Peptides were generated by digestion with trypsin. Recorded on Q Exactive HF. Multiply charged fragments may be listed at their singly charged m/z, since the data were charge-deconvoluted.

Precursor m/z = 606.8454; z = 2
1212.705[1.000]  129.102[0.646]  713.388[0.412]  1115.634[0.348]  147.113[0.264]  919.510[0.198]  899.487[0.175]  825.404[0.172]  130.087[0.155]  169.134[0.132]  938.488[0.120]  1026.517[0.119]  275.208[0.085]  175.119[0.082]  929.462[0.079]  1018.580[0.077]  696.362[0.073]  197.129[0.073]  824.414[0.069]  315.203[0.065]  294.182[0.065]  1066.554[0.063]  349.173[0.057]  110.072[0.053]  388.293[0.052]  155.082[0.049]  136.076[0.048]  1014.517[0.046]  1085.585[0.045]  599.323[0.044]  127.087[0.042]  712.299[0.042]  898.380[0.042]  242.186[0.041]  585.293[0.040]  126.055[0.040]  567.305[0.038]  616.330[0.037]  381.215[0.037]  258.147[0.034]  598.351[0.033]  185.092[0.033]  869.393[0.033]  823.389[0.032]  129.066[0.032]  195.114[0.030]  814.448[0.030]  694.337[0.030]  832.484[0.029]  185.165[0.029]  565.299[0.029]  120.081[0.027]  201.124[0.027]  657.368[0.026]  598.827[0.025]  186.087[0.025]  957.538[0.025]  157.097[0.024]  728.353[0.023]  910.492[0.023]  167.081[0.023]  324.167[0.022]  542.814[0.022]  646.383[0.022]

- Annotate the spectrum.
  147.113 y1; 275.208 y2; 388.293 y3; 646.383 y5; 832.484 y7; 919.510 y8; 1018.580 y9; 1115.634 y10; 195.114 b2; 294.182 b3; 381.215 b4; 696.362 b7; 825.404 b8; 938.488 b9; 129.102 y1-H2O; 130.087 y1-NH3; 910.492 a9

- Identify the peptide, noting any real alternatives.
  1) PPVSSVEELKK (prob. 0.99)

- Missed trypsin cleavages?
  1, on the C-terminal side of K10.

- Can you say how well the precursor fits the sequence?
  The calculated m/z is 606.8454, so the error is +0.1 ppm.

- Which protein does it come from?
  monodehydroascorbate reductase (NADH) (LOC100825974, I1IT00), residues 416 to 426.